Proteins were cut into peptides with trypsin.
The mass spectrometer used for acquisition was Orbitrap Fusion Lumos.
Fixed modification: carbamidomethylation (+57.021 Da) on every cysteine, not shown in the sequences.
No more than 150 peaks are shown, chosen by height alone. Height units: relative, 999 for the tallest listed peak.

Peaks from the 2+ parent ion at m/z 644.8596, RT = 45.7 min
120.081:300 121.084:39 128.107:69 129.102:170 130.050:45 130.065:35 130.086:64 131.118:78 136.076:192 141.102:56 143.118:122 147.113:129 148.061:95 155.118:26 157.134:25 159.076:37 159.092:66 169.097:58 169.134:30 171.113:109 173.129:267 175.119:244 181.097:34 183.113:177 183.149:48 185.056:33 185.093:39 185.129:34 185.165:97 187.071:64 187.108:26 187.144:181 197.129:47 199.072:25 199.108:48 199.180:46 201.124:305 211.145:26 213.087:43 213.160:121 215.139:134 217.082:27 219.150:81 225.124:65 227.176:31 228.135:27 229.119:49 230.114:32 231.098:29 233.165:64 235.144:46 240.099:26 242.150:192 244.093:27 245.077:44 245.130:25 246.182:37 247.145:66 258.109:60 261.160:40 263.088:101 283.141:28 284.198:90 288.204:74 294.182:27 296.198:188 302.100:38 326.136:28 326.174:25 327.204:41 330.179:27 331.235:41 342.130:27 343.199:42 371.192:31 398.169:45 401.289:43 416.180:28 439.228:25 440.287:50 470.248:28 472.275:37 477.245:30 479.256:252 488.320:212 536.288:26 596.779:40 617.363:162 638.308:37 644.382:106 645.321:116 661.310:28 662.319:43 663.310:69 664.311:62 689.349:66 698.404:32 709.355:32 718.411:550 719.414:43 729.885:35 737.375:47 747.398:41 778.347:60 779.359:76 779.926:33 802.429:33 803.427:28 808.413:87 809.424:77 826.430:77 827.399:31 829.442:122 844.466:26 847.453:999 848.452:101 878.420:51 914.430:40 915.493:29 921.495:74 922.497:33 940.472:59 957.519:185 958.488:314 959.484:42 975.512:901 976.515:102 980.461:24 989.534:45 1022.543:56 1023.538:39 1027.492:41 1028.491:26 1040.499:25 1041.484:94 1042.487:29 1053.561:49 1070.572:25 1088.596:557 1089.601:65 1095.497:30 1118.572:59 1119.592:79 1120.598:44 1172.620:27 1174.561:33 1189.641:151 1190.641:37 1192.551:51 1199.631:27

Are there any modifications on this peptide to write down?
No reportable modification.

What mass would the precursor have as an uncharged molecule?
Result 1287.705 Da; calc: (m/z − 1.00728) × 2.

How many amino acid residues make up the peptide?
Residue count: 11.

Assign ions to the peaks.
| m/z | ion |
|---|---|
| 847.453 | y7 |
| 975.512 | y8 |
| 1088.596 | y9 |
| 718.411 | y6 |
| 958.488 | y8-NH3 |
| 201.124 | b2 |
| 173.129 | a2 |
| 479.256 | y8-H2O++ |
| 175.119 | y1 |
| 488.320 | y4 |
| 242.150 | internal LQ |
| 296.198 | b3-H2O |
| 187.144 | internal TL-CO |
| 183.113 | b2-H2O |
| 617.363 | y5 |
| 1189.641 | y10 |
| 215.139 | internal TL |
| 829.442 | y7-H2O |
| 976.515 | y8 iso1 |
| 848.452 | y7 iso1 |
| 288.204 | y2 |
| 1089.601 | y9 iso1 |
| 258.109 | internal QE |
| 197.129 | internal TL-H2O |
| 199.180 | internal LL-CO |
| 401.289 | y3 |
| 719.414 | y6 iso1 |
| 213.087 | internal ET-H2O |
| 343.199 | internal TLQ |
| 959.484 | y8-NH3 iso1 |
| 1190.641 | y10 iso1 |
| 230.114 | internal QE-CO |
| 371.192 | internal LQE |
| 227.176 | internal LL |
| 231.098 | internal ET |
| 1172.620 | y10-NH3 |
| 217.082 | internal ES |
| 536.288 | y9-NH3++ |
| 240.099 | internal QE-H2O |
| 199.072 | internal ES-H2O |

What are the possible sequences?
{"VTLQETESLLR": "very high, 99%"}